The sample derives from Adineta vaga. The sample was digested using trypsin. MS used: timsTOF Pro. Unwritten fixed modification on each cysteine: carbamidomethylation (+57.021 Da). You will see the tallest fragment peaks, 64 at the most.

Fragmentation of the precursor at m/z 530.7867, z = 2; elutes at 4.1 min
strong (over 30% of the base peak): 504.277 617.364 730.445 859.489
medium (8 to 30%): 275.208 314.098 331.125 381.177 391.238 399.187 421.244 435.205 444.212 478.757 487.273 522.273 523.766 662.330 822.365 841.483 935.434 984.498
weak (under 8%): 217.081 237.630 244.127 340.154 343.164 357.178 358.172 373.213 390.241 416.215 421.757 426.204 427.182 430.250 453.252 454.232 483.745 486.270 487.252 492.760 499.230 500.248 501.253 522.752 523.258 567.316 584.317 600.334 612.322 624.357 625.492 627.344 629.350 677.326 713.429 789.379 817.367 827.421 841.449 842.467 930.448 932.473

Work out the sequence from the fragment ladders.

Precursor m/z 530.7867 at 2+ works out to 1059.559 Da neutral mass.

Take water plus a proton (19.018) as the start and read the y series from the C-terminus:
y2 275.208: +256.190 = possibly K + K
y3 390.241: +115.033 = D
y4 504.277: +114.036 = N
y5 617.364: +113.087 = L/I
y6 730.445: +113.081 = L/I
y7 859.489: +129.044 = E
Intact peptide (MH+) less the final y ion: 201.08 = tentatively N + S, order unknown

b fragments, read from the N-terminus, starting with one proton (1.007):
b? 331.125: +330.118 = unidentified residues
b? 444.212: +113.087 = L/I

Together the steps give <201.08>ELLND<256.190>, with each open stretch written as its mass. L = Leu or Ile.

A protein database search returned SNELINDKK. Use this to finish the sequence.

The gap of 201.08 is SN, calculated 201.075.
The gap of 256.190 is KK, calculated 256.190.
Total: 1059.556 Da calculated, 1059.559 Da from the precursor.

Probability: 99%
Interpreted peaks: 275.21 (y(2)) | 390.24 (y(3)) | 504.28 (y(4)) | 617.36 (y(5)) | 730.45 (y(6)) | 859.49 (y(7)) | 430.25 (y(7)++) | 487.27 (y(8)++) | 331.13 (b(3)) | 444.21 (b(4)) | 373.21 (y(3)-NH3) | 486.27 (y(4)-H2O) | 487.25 (y(4)-NH3) | 244.13 (y(4)-NH3++) | 600.33 (y(5)-NH3) | 713.43 (y(6)-NH3) | 841.48 (y(7)-H2O) | 842.47 (y(7)-NH3) | 421.24 (y(7)-H2O++) | 478.76 (y(8)-NH3++) | 314.10 (b(3)-NH3) | 426.20 (b(4)-H2O) | 427.18 (b(4)-NH3) | 416.22 (a(4)) | 522.27 (prec-NH3++) | 343.16 (internal IND) | 357.18 (internal NEL) | 358.17 (internal NDK)